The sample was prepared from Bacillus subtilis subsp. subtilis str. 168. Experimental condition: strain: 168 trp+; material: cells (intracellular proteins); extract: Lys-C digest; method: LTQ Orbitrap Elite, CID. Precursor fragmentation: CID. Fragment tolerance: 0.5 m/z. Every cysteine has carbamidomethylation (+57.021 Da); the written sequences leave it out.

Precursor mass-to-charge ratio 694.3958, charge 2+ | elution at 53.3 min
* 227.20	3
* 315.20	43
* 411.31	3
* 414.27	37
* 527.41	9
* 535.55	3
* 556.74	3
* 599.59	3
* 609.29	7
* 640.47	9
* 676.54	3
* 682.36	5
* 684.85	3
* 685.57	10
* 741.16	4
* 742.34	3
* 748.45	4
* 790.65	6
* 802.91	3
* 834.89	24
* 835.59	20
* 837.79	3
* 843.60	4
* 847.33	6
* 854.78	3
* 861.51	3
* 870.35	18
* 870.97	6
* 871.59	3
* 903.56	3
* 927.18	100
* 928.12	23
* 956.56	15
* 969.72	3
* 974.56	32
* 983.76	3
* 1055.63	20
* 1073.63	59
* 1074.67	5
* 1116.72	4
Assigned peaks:
y3	315.20
y4	414.27
y5	527.41
y11²⁺	609.29
y6	640.47
p-H2O²⁺	685.57
b7	748.45
b8-H2O	843.60
b8	861.51
b9-H2O	956.56
y9	969.72
b9	974.56
b10-H2O	1055.63
b10	1073.63
b10 isotope	1074.67
y10	1116.72
Sequence: GLTFDDVLLVPAK (prob. 99%)
Modified residues: none; Chemical formula: C65H106N14O19; Theoretical neutral mass: 1386.7759 Da; Precursor error: +0.8 ppm; Share of listed intensity explained: 51%; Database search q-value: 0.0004; Observed mass: 1386.777 Da; Cleavage: one end was not made by the enzyme; Order taken from the database: G1-L2, D5-V7, P11-K13